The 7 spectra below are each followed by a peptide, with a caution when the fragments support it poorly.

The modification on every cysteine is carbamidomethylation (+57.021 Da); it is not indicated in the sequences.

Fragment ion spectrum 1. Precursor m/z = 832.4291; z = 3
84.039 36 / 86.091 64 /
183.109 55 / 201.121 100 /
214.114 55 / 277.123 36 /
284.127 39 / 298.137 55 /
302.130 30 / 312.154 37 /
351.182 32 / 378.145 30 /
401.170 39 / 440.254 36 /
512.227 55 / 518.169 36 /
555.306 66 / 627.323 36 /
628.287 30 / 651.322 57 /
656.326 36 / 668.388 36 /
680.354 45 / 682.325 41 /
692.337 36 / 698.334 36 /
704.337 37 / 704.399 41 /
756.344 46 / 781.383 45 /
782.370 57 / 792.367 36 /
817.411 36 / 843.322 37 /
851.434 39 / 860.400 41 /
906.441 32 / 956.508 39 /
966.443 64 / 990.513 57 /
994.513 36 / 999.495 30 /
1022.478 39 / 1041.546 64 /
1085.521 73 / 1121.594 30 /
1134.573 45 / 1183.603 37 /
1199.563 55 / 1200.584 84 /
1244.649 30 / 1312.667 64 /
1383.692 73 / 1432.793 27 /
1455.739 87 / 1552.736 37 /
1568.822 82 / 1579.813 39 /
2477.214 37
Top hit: EVSVDVDALLAAINEISESEVHR
Match confidence: 90%
Peak annotations: 201.121 [a2] | 298.137 [b3-H2O] | 512.227 [b5-H2O] | 627.323 [y5] | 692.337 [y12++] | 1041.546 [b10] | 1085.521 [y9] | 1183.603 [b12] | 1199.563 [y10] | 1312.667 [y11] | 1383.692 [y12]

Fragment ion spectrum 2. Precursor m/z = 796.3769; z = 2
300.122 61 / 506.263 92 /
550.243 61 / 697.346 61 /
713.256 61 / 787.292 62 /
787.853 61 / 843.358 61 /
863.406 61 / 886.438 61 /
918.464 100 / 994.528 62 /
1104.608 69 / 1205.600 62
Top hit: NANSTWLNGQPFDK
Match confidence: 60%
Peak annotations: 506.263 [y4] | 787.853 [prec-NH3++] | 918.464 [y8] | 1205.600 [y10]

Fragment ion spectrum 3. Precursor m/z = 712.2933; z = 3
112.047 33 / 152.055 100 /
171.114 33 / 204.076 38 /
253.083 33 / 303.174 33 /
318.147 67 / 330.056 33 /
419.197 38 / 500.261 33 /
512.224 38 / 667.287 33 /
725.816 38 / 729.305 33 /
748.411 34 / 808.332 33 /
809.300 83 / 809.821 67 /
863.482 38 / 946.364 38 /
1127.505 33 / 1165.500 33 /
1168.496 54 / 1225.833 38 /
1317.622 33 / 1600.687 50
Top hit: GLM[Oxidation]TVGEM[Oxidation]SSTS[Phospho]LEHCQR
Match confidence: 25%
Other contenders: GLM[Oxidation]TVGEM[Oxidation]S[Phospho]STSLEHCQR (25%); GLM[Oxidation]TVGEM[Oxidation]SS[Phospho]TSLEHCQR (25%); GLM[Oxidation]TVGEM[Oxidation]SST[Phospho]SLEHCQR (15%)
Too few site-determining ions to place the modification firmly.
Peak annotations for the leading candidate: 171.114 [b2] | 303.174 [y2] | 318.147 [b3] | 419.197 [b4] | 500.261 [b5-H2O] | 667.287 [y11-H3PO4++] | 729.305 [y5] | 809.300 [y13++]

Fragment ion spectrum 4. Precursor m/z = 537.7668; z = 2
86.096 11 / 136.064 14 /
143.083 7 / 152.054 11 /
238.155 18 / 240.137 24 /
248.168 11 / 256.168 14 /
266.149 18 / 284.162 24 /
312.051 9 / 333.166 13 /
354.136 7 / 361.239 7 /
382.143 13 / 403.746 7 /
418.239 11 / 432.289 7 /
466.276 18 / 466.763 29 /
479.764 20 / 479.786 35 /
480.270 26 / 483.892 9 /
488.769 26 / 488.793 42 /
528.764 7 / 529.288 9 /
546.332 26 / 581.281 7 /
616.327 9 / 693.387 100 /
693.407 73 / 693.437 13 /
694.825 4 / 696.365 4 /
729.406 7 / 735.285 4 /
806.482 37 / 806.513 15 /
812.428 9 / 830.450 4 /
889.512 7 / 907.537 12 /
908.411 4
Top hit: S[Phospho]TLFNALTK
Match confidence: 98%
Peak annotations: 86.096 [imm. L/I] | 284.162 [b3-H3PO4] | 354.136 [a3] | 361.239 [y3] | 382.143 [b3] | 403.746 [y7++] | 432.289 [y4] | 488.769 [prec-H3PO4++] | 528.764 [prec-H2O++] | 529.288 [y5-NH3] | 546.332 [y5] | 616.327 [b6-H3PO4] | 693.387 [y6] | 729.406 [b7-H3PO4] | 806.482 [y7] | 830.450 [b8-H3PO4] | 889.512 [y8-H2O] | 907.537 [y8]

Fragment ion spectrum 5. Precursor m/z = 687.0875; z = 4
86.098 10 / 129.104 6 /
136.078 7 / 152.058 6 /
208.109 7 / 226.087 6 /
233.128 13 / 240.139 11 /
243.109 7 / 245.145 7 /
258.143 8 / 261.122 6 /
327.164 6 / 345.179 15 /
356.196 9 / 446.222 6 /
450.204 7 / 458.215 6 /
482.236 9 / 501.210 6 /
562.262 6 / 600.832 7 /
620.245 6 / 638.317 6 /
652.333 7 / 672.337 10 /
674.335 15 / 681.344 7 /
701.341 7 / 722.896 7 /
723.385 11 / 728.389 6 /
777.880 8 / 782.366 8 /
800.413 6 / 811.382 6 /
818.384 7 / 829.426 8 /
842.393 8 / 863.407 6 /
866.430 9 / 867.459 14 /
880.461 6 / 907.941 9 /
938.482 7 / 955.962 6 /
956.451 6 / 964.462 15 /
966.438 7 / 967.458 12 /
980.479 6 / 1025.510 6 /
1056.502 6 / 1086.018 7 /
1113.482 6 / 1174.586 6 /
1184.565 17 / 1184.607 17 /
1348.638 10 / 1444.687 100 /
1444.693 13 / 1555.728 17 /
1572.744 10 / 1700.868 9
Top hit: GTVSTESGVLNQQPYGFNTRFEGEK
Match confidence: 90%
Peak annotations: 86.098 [imm. L/I] | 136.078 [imm. Y] | 233.128 [internal PY-CO] | 243.109 [internal NQ] | 258.143 [b3] | 261.122 [internal PY] | 327.164 [b4-H2O] | 345.179 [b4] | 446.222 [b5] | 482.236 [y12+++] | 777.880 [y13-H2O++] | 818.384 [b9] | 842.393 [y14-NH3++] | 866.430 [y7] | 907.941 [y15++] | 955.962 [y16-NH3++] | 964.462 [y16++] | 980.479 [y8] | 1086.018 [y19++] | 1184.565 [y10] | 1444.687 [y12] | 1555.728 [y13-NH3] | 1572.744 [y13]

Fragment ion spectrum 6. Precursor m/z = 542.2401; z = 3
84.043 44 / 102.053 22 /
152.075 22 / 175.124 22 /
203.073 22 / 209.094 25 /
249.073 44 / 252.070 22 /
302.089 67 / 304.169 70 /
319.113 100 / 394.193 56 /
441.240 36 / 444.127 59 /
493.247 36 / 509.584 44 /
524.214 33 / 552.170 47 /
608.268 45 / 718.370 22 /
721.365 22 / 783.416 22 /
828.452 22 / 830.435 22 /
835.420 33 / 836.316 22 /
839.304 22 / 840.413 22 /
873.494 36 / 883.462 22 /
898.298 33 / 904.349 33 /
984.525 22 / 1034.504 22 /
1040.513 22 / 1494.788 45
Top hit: S[Phospho]TVGHDLNLDVCSK
Match confidence: 40%
Other contenders: ST[Phospho]VGHDLNLDVCSK (20%)
Too few site-determining ions to place the modification firmly.
Peak annotations for the leading candidate: 493.247 [y4] | 509.584 [prec-H3PO4+++] | 608.268 [y5] | 721.365 [y6] | 904.349 [b8] | 1034.504 [b10-H3PO4]

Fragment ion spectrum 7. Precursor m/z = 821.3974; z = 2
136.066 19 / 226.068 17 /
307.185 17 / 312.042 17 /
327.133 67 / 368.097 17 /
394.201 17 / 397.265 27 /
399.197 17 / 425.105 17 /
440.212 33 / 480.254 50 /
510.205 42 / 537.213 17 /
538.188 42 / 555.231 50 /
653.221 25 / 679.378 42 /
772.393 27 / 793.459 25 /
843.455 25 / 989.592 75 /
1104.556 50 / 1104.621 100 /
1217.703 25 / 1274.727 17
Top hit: DAT[Phospho]GIDPVSLIAFDK
Match confidence: 90%
Peak annotations: 327.133 [b4-H3PO4] | 425.105 [b4] | 440.212 [b5-H3PO4] | 480.254 [y4] | 538.188 [b5] | 555.231 [b6-H3PO4] | 653.221 [b6] | 679.378 [y13-H3PO4++] | 772.393 [prec-H3PO4++] | 793.459 [y7] | 1104.621 [y10] | 1217.703 [y11] | 1274.727 [y12]

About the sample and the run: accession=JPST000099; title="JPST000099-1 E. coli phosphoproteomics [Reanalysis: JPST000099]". Sample origin: Escherichia coli. Digestion protease: trypsin. Spectrometer: TripleTOF 5600.